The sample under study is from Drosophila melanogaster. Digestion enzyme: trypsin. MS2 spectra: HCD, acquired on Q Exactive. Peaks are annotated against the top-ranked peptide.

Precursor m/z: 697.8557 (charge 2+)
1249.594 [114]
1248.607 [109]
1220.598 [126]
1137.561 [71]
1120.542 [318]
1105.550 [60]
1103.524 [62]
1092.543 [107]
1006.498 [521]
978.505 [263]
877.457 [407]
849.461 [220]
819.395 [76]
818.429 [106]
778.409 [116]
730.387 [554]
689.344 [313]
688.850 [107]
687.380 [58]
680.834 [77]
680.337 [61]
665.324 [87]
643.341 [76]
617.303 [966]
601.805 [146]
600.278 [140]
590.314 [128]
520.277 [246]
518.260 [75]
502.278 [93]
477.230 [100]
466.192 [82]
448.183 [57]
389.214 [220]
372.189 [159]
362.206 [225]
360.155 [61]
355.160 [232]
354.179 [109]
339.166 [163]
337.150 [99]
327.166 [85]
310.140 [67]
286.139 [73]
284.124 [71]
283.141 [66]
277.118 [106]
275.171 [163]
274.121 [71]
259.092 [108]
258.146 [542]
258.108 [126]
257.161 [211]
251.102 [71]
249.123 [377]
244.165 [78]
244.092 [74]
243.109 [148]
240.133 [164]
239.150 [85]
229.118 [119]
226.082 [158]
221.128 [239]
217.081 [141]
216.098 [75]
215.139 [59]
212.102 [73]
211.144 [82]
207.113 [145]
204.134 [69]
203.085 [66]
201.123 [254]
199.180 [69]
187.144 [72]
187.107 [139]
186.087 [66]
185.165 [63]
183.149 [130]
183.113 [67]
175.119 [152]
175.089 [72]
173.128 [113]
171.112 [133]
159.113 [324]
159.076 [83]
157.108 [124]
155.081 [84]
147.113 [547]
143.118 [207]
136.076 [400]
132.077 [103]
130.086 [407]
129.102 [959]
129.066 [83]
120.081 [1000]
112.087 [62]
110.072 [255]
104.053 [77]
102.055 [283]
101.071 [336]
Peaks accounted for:
ion	m/z
F immonium	120.081
b5	617.303
y1-H2O	129.102
b6	730.387
y1	147.113
y2-NH3	258.146
b8	1006.498
y1-NH3	130.086
b7	877.457
Q immonium	101.071
b9	1120.542
prec-NH3++	689.344
E immonium	102.055
a8	978.505
a7	849.461
y3	389.214
y2-H2O	257.161
y2	275.171
y3-NH3	372.189
b5-NH3	600.278
y10-H2O	1220.598
y6	778.409
b10	1248.607
prec-H2O++	688.850
a9	1092.543
b4	502.278
y5	665.324
y4	518.260
y9	1137.561
R-NH3 immonium	112.087
b9-NH3	1103.524
internal PFD	360.155
Assignment: RTPFDLFENQK
Probability: 99%
Modifications: none; Elemental formula: C63H95N17O19; Mass error: -1.6 ppm; Matched intensity: 54%; Bond coverage: 8 of 10; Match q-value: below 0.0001; From protein: Heat shock protein 83 (Hsp83, P02828); Location: 331-341; Observed mass: 1393.697 Da; Residues whose order the peaks leave open: R1-T2, P3-F4